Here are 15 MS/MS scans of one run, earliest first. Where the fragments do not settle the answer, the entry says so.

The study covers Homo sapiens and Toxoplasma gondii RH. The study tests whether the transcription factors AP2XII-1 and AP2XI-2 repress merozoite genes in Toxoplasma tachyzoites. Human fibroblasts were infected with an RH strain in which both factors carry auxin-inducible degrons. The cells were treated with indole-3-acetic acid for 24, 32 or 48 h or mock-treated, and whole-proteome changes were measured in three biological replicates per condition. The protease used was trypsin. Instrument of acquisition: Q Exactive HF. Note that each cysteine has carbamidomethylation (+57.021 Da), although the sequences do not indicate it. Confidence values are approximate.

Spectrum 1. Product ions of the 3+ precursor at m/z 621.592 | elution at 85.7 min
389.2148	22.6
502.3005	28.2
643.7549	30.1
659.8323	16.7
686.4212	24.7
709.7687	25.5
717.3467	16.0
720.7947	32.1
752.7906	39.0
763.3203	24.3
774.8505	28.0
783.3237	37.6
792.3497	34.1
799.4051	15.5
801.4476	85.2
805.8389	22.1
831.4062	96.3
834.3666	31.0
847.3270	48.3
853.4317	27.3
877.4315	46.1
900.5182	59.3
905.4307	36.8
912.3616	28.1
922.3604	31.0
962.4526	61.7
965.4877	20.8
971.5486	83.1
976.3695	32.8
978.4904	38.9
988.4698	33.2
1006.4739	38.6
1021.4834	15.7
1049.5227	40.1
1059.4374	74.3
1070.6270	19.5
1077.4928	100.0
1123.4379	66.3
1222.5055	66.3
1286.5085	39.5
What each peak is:
  643.7549 y10^2
  720.7947 y12-64^2
  752.7906 y12^2
  783.3237 y7-64
  847.3270 y7
  976.3695 y8
  1059.4374 y9-64
  1123.4379 y9
  1222.5055 y10-64
  1286.5085 y10
Sequence: STGISMYFEHDM(ox)EDGK
Match confidence: 90%

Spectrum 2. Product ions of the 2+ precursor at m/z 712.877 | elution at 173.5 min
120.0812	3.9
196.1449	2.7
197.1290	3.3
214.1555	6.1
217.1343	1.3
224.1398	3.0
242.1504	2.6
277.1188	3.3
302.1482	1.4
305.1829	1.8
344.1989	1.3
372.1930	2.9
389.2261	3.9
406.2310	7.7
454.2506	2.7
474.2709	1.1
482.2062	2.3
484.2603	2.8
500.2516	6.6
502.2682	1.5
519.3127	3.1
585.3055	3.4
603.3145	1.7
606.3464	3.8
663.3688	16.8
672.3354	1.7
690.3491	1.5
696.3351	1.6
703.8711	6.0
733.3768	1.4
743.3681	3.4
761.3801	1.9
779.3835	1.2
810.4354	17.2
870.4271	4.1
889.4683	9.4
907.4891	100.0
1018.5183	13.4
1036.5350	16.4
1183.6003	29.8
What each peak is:
  120.0812 F immonium
  214.1555 a2
  224.1398 b2-18
  242.1504 b2
  277.1188 int. FE
  302.1482 int. PFG
  305.1829 y3
  372.1930 b3-17
  406.2310 y4
  454.2506 y9^2
  500.2516 b4-18
  502.2682 int. PFGSI
  519.3127 y5
  603.3145 int. PFGSIT
  606.3464 y6
  663.3688 y7
  703.8711 precursor-18^2
  810.4354 y8
  907.4891 y9
  1018.5183 y10-18
  1036.5350 y10
  1183.6003 y11
Sequence: QLFEPFGSITSAK
Match confidence: 99%

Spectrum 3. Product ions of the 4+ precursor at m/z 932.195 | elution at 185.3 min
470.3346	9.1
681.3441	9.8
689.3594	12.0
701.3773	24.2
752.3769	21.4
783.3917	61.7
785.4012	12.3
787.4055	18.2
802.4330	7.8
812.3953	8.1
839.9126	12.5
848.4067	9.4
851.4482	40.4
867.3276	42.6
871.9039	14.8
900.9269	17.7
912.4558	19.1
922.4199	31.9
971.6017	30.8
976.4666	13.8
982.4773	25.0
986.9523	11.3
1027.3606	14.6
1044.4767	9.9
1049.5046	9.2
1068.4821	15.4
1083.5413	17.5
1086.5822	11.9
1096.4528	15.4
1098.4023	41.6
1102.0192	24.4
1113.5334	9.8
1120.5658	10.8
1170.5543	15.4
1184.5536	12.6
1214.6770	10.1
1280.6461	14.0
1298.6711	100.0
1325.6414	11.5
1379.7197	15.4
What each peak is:
  681.3441 b6
  701.3773 y6
  752.3769 b7
  848.4067 y7
  851.4482 b8
  871.9039 y16^2
  922.4199 y17^2
  976.4666 y8
  982.4773 b9
  986.9523 y18^2
  1049.5046 b21^2
  1083.5413 b10
  1113.5334 y9
  1120.5658 y10-64
  1184.5536 y10
  1325.6414 b13
Sequence: AMLHDIAVMTGGQVVTEETGGSLEDAHQM(ox)PQMLGR
Match confidence: 85%

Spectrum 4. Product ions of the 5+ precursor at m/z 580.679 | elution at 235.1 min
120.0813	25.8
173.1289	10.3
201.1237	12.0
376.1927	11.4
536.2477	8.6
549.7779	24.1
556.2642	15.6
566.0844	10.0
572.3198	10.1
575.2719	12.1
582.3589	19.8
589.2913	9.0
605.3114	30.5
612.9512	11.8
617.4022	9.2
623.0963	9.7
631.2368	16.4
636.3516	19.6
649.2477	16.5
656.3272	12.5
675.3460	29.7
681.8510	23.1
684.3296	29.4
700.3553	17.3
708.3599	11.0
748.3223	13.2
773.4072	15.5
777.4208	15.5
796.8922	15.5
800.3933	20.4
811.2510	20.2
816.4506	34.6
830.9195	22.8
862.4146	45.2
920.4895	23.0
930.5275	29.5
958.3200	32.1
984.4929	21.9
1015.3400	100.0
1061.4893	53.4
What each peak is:
  120.0813 F immonium
  575.2719 y13^3
  631.2368 b6-18
  649.2477 b6
  681.8510 y10^2
  700.3553 y5
  748.3223 b7
  796.8922 y12^2
  862.4146 y13^2
  920.4895 y7-64
  984.4929 y7
Sequence: DM(ox)TDLGVVSLEMETHQIFHLM(ox)HQR
Match confidence: 90%

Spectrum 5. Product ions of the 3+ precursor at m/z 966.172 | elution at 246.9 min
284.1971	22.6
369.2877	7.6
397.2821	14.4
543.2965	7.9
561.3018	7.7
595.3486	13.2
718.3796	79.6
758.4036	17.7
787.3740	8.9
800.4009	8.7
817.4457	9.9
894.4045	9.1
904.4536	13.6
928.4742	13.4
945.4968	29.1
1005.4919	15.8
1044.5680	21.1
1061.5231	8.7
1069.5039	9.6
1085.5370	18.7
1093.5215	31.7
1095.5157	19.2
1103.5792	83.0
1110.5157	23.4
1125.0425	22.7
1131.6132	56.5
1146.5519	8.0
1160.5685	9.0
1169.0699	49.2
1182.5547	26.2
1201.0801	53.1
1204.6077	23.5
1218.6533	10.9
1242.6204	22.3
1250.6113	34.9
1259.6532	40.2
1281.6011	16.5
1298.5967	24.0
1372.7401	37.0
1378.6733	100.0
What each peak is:
  284.1971 b3
  369.2877 a4
  397.2821 b4
  595.3486 y5
  758.4036 y6
  904.4536 y15-18^2
  1061.5231 b19-17^2
  1103.5792 y9
  1201.0801 y20^2
  1250.6113 y21^2
Sequence: VALLVAQQTM(ox)LNHEQTPTFYSFLTK
Match confidence: 90%

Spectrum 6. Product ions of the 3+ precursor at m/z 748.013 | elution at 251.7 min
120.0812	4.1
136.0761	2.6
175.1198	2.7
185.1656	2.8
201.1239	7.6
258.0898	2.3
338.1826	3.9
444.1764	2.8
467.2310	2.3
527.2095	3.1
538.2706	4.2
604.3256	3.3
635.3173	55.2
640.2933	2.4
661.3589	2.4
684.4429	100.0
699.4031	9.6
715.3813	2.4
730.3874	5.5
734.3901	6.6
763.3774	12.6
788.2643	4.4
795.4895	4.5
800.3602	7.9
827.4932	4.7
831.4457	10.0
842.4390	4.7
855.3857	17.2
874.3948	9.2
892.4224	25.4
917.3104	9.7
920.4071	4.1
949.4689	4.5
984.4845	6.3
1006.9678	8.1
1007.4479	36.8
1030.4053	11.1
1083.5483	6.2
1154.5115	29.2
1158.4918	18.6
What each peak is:
  120.0812 F immonium
  136.0761 Y immonium
  175.1198 y1
  185.1656 a2
  258.0898 int. PC
  338.1826 y2
  467.2310 y3
  538.2706 y4
  635.3173 y5
  763.3774 y6
  874.3948 b7
  892.4224 y7
  1007.4479 y8
  1154.5115 y9
Sequence: LVSMPCWTLFDEQPAEYR
Match confidence: 90%

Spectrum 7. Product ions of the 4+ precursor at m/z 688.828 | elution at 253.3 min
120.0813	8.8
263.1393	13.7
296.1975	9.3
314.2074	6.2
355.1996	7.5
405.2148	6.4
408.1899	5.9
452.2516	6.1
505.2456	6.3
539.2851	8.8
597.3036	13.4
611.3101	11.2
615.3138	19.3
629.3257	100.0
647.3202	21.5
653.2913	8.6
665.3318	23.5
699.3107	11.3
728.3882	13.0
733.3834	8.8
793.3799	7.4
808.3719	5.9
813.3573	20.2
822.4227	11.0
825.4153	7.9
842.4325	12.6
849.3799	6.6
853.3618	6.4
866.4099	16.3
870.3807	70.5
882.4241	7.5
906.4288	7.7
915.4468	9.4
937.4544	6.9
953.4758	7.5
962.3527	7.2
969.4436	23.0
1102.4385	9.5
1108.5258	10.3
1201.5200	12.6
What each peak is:
  120.0813 F immonium
  452.2516 y4
  539.2851 y5
  699.3107 y6
  813.3573 y7
  853.3618 y8-17
  870.3807 y8
  969.4436 y9
Sequence: LTAEAVASMIHIVDDGCVGNCSFTGK
Match confidence: 60%

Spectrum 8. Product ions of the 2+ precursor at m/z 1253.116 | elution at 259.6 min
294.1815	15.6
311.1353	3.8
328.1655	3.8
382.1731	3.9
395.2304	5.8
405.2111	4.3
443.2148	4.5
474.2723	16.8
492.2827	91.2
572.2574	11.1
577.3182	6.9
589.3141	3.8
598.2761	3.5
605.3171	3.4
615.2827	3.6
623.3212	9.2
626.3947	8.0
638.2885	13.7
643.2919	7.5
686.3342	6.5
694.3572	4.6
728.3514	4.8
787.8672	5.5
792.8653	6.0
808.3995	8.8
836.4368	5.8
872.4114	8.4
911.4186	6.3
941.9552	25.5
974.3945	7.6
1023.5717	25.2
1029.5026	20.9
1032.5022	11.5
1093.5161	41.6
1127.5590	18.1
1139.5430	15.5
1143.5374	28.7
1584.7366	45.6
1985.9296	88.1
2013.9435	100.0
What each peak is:
  294.1815 y2
  395.2304 y3
  443.2148 b4
  474.2723 y4-18
  492.2827 y4
  572.2574 b5
  605.3171 y5-18
  623.3212 y5
  694.3572 y6
  728.3514 b13^2
  792.8653 b14^2
  808.3995 y7
  941.9552 b17^2
  1584.7366 b14
  2013.9435 b18
Sequence: IDVDELADVAEREEINAMPTFK
Match confidence: 90%

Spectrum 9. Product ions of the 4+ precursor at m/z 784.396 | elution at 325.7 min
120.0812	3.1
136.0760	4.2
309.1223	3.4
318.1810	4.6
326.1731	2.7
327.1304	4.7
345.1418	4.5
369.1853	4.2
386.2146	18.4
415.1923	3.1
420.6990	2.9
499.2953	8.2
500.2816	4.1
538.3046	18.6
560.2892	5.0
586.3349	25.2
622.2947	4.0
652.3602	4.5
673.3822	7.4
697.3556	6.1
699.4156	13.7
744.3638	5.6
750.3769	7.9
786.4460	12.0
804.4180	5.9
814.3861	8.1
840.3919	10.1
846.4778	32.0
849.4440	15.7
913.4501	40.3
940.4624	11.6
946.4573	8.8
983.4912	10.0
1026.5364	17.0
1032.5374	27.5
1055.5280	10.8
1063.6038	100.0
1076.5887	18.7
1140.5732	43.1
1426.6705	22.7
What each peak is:
  120.0812 F immonium
  136.0760 Y immonium
  327.1304 int. ENT-18
  345.1418 int. ENT
  369.1853 y4-17
  386.2146 y4
  499.2953 y5
  586.3349 y6
  699.4156 y7
  840.3919 b8
  846.4778 y8
Sequence: NPTEAQQAVGTYLINSAENTWFISIPGGR
Match confidence: 60%

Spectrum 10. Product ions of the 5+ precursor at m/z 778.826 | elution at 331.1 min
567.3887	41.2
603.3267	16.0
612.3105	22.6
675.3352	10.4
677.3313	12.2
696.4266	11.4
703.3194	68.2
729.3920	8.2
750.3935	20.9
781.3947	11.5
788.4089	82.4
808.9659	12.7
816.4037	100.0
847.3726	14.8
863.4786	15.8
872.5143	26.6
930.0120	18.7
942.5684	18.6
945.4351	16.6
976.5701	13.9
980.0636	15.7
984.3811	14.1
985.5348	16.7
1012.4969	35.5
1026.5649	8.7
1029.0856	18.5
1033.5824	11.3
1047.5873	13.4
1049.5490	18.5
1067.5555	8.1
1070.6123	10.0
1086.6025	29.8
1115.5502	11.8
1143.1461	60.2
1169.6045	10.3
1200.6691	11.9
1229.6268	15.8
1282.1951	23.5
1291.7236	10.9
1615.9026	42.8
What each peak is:
  567.3887 y5
  677.3313 int. PVM(ox)GLY
  696.4266 y6
  703.3194 b6
  788.4089 a7
  816.4037 b7
  872.5143 y15^2
  930.0120 y16^2
  942.5684 y8
  1029.0856 y18^2
  1070.6123 y9
  1086.6025 y19^2
  1143.1461 y20^2
  1615.9026 y14
Sequence: LRDGTCIPVM(ox)GLYILDVVDKPTPLHQFVEPPLLK
Match confidence: 90%

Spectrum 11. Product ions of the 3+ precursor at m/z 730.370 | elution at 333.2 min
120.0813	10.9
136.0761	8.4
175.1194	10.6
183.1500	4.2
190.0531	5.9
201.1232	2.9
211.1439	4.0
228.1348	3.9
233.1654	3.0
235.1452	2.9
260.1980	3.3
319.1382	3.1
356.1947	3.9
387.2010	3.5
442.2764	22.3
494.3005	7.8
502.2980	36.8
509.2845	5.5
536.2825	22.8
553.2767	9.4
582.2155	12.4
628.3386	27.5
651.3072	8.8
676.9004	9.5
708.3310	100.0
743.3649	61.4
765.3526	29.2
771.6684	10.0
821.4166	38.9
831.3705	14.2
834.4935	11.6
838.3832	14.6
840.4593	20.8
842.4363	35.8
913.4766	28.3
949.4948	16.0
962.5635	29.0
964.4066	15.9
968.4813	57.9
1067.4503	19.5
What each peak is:
  120.0813 F immonium
  136.0761 Y immonium
  175.1194 y1
  319.1382 int. GNF
  536.2825 y4
  628.3386 b6
  651.3072 y5
  708.3310 y6
  821.4166 y7
  968.4813 y8
Sequence: VGNFLPETSYLFLGDFVDR
Match confidence: 90%

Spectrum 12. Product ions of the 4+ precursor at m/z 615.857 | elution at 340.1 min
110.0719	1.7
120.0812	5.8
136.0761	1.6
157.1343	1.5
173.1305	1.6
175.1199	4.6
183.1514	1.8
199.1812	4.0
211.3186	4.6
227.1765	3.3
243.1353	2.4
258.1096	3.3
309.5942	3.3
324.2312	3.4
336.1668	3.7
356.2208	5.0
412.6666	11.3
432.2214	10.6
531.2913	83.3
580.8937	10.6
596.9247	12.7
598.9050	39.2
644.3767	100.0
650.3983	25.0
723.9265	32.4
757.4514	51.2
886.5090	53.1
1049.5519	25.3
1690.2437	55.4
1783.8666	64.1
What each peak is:
  110.0719 H immonium
  120.0812 F immonium
  175.1199 y1
  199.1812 int. LL-28
  227.1765 int. LL
  243.1353 int. EL
  258.1096 int. QE
  324.2312 int. PLL
  336.1668 b3
  356.2208 int. ELL
  432.2214 y3
  531.2913 y4
  644.3767 y5
  650.3983 b12^2
  723.9265 b13^2
  757.4514 y6
  886.5090 y7
Sequence: TPHLSKPLLIQAFQELLVQER
Match confidence: 90%

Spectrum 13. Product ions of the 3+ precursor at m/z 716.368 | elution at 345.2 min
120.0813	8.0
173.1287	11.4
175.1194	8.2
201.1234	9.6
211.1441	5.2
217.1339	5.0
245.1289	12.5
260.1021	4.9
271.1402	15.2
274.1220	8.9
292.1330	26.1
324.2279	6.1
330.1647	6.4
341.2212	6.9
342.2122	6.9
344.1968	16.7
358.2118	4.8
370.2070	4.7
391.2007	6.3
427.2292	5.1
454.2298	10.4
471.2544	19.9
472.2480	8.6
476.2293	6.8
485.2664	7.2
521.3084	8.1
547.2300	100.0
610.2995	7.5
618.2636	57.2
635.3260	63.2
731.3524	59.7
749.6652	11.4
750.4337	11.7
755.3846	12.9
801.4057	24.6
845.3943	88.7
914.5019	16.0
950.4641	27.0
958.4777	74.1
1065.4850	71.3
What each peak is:
  173.1287 a2
  175.1194 y1
  201.1234 b2
  274.1220 y4^2
  330.1647 b3
  341.2212 int. LNL
  454.2298 b5-18
  547.2300 y4
  618.2636 y5
  731.3524 y6
  845.3943 y7
  958.4777 y8
Sequence: SLEAAVSGLLTM(ox)LNLAPCDR
Match confidence: 90%
Probably mixed in: GVNVTPLLPFVCL (2+), giving b3 271.1402, y2 292.1330, b4 370.2070, y3 391.2007, b5 471.2544, y5 635.3260

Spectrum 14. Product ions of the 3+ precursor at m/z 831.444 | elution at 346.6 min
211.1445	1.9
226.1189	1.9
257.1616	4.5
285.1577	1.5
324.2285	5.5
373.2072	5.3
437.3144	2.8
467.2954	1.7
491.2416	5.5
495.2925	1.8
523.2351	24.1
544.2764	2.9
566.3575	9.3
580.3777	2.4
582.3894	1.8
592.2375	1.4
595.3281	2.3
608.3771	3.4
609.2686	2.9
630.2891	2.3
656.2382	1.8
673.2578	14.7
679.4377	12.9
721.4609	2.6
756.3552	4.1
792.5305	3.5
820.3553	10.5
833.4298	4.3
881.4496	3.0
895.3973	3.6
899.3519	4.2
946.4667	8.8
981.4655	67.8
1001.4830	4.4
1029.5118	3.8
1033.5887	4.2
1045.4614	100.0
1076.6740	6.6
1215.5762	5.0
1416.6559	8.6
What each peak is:
  211.1445 int. PL
  226.1189 int. PQ
  257.1616 a4
  285.1577 b4
  324.2285 int. PLL
  373.2072 y3
  437.3144 int. PLLI
  467.2954 a6
  495.2925 b6
  523.2351 y9^2
  544.2764 y5
  566.3575 int. PLLIE
  608.3771 b7
  673.2578 int. PQM(ox)EGN
  679.4377 int. PLLIEL
  721.4609 b8
  756.3552 y14-18^2
  820.3553 y7
  981.4655 y9-64
  1045.4614 y9
  1076.6740 b11
  1215.5762 y11
  1416.6559 y13
Sequence: AGGVPLLIELINSGLPQM(ox)EGNPEK
Match confidence: 90%

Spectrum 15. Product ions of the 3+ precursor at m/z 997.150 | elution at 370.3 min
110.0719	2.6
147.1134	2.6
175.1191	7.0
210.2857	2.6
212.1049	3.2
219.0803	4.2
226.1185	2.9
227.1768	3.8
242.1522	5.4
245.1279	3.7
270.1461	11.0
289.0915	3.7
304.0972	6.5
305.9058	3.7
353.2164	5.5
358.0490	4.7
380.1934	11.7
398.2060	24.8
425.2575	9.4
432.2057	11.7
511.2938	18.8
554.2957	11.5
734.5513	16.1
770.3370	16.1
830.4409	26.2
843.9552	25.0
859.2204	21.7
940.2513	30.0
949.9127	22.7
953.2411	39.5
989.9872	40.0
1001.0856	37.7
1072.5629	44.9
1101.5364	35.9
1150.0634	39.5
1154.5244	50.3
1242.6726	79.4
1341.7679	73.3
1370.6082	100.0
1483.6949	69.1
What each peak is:
  110.0719 H immonium
  175.1191 y1
  219.0803 a2
  304.0972 b3
  425.2575 y3
  554.2957 y4
  830.4409 y6
  1072.5629 y8
  1242.6726 y10
  1341.7679 y11
Sequence: DMGM(ox)QIVTEETEHMVGLLELYEHLR
Match confidence: 50%
Lower-ranked matches: DMGMQIVTEETEHM(ox)VGLLELYEHLR 35%
The doubt is over which residue is modified.